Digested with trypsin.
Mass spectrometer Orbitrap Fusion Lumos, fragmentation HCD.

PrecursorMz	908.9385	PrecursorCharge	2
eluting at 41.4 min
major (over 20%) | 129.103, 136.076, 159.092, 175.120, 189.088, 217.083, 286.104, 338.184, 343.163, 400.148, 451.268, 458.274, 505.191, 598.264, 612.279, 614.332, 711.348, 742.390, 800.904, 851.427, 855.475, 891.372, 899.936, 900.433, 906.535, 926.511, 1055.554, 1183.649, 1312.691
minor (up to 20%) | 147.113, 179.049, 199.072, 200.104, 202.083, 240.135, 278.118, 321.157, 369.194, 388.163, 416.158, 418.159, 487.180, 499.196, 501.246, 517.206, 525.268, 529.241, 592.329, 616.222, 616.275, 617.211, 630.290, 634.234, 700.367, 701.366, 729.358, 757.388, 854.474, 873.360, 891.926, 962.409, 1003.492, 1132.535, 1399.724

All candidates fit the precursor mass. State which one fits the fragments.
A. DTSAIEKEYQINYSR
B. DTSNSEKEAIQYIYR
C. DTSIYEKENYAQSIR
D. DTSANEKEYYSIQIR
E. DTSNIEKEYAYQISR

Answer: B (DTSNSEKEAIQYIYR). Per candidate, the matched b and y ions number 5 for A, 22 for B, 5 for C, 5 for D and 8 for E.

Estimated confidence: confident
Annotation: 136.076: imm(Y) | 175.120: y1 | 189.088: a2 | 199.072: b2-H2O | 202.083: internal SN | 217.083: b2 | 286.104: b3-H2O | 321.157: y2-NH3 | 338.184: y2 | 400.148: b4-H2O | 418.159: b4 | 451.268: y3 | 487.180: b5-H2O | 505.191: b5 | 529.241: b10-H2O^2+ | 592.329: y9^2+ | 614.332: y4 | 616.222: b6-H2O | 617.211: b6-NH3 | 634.234: b6 | 700.367: y11^2+ | 742.390: y5 | 757.388: y12^2+ | 800.904: y13^2+ | 851.427: y14^2+ | 855.475: y6 | 873.360: b8-H2O | 891.372: b8 | 899.936: precursor-H2O^2+ | 900.433: precursor-NH3^2+ | 926.511: y7 | 962.409: b9 | 1055.554: y8 | 1183.649: y9 | 1312.691: y10 | 1399.724: y11